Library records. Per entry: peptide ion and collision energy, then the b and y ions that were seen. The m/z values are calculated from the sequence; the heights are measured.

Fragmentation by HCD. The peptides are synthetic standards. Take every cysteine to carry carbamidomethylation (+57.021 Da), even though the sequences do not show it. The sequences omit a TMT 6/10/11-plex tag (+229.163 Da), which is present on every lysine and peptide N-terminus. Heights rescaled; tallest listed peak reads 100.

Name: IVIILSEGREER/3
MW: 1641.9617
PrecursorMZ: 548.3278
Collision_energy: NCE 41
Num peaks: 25
175.119 59 y1
304.162 21 y2
323.667 40 y5++
343.254 33 b1
431.704 4 y7++
433.204 10 y3
442.323 79 b2
488.246 5 y8++
544.788 9 y9++
555.407 100 b3
601.330 11 y10++
605.890 6 b9++
646.327 5 y5
650.865 22 y11++
668.491 38 b4
670.411 4 b10++
734.932 9 b11++
775.369 1 y6
781.575 7 b5
862.401 9 y7
868.607 2 b6
975.485 9 y8
1088.569 6 y9
1201.654 2 y10
1300.722 2 y11

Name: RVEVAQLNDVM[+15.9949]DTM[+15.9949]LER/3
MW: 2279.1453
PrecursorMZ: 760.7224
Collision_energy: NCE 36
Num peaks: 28
175.119 15 y1
193.639 2 b1++
304.162 4 y2
307.695 13 b3++
357.229 4 b4++
386.271 3 b1
392.748 12 b5++
417.246 5 y3
456.777 67 b6++
464.199 1 y7++
513.319 21 b7++
564.281 3 y4
570.340 24 b8++
614.382 7 b3
627.854 100 b9++
665.329 11 y5
677.388 14 b10++
713.451 5 b4
750.906 2 b11++
780.356 9 y6
784.488 14 b5
808.419 4 b12++
858.943 2 b13++
912.546 27 b6
927.391 7 y7
1025.630 6 b7
1254.700 11 b9
1353.769 2 b10

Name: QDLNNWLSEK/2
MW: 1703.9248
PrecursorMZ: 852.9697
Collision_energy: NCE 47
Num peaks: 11
358.229 39 b1
376.276 29 y1
473.256 100 b2
505.318 7 y2
586.340 13 b3
592.350 14 y3
700.383 17 b4
705.434 6 y4
814.426 17 b5
891.514 2 y5
1000.505 2 b6

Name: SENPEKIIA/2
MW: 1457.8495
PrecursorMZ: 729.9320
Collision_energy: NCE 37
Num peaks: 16
203.139 1 y2
317.202 19 b1
446.245 35 b2
560.288 43 b3
571.835 10 y8++
572.324 100 b6++
628.866 86 b7++
657.341 3 b4
673.481 15 y4
685.408 47 b8++
786.383 16 b5
802.524 2 y5
899.576 24 y6
1013.619 8 y7
1142.662 4 y8
1143.641 2 b6

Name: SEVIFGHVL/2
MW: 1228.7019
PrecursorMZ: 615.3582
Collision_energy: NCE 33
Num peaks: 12
231.170 3 y2
368.229 5 y3
425.251 3 y4
446.245 3 b2
500.277 100 b7++
545.313 9 b3
549.811 25 b8++
572.319 2 y5
658.397 17 b4
805.466 10 b5
862.487 50 b6
999.546 3 b7

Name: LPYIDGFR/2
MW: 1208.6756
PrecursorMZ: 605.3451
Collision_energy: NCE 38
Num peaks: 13
175.119 20 y1
343.254 64 b1
379.209 100 y3
434.222 2 y7++
440.307 3 b2
494.236 3 y4
603.370 17 b3
607.320 3 y5
716.454 5 b4
770.383 4 y6
831.481 29 b5
867.436 72 y7
888.503 11 b6

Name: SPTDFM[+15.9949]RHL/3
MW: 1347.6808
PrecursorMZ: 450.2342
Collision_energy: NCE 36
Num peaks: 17
132.102 11 y1
269.161 13 y2
286.652 1 y4++
317.202 100 b1
360.187 9 y5++
417.700 1 y6++
425.262 13 y3
515.303 17 b3
516.750 2 y8++
540.771 10 b7++
572.297 8 y4
609.300 3 b8++
630.330 79 b4
719.366 5 y5
777.398 6 b5
834.393 5 y6
935.440 1 y7